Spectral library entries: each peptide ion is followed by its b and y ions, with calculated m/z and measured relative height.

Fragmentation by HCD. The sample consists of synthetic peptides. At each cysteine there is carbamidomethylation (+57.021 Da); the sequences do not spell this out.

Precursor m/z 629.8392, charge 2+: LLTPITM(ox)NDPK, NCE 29
147.113 5 y_1
227.175 82 b_2
244.166 100 y_2
328.223 33 b_3
417.705 2 y_7^2
466.231 65 y_8^2
473.235 2 y_4
516.755 47 y_9^2
620.271 4 y_5
721.319 24 y_6
834.403 12 y_7
931.455 96 y_8
1015.513 4 b_9
1032.503 30 y_9
1145.587 1 y_10

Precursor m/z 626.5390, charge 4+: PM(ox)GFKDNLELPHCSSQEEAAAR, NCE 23
317.193 25 y_3
388.230 75 y_4
460.221 25 b_8^2
517.273 75 y_5
519.239 50 b_13^3
548.250 75 b_14^3
554.738 50 y_10^2
577.261 50 b_15^3
581.284 25 b_10^2
646.315 100 y_6
662.961 100 b_17^3
671.794 50 y_12^2
698.340 75 b_12^2
705.975 75 b_18^3
753.687 50 y_20^3
792.857 75 y_14^2
802.699 50 y_21^3
861.406 50 y_8
929.417 25 b_16^2
948.438 25 y_9

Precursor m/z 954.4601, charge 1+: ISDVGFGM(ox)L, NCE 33
201.123 10 b_2
279.137 81 y_2
316.150 87 b_3
336.159 100 y_3
415.219 10 b_4
472.240 26 b_5
483.227 42 y_4
540.249 60 y_5
619.309 23 b_6
639.317 36 y_6
676.330 23 b_7
823.365 16 b_8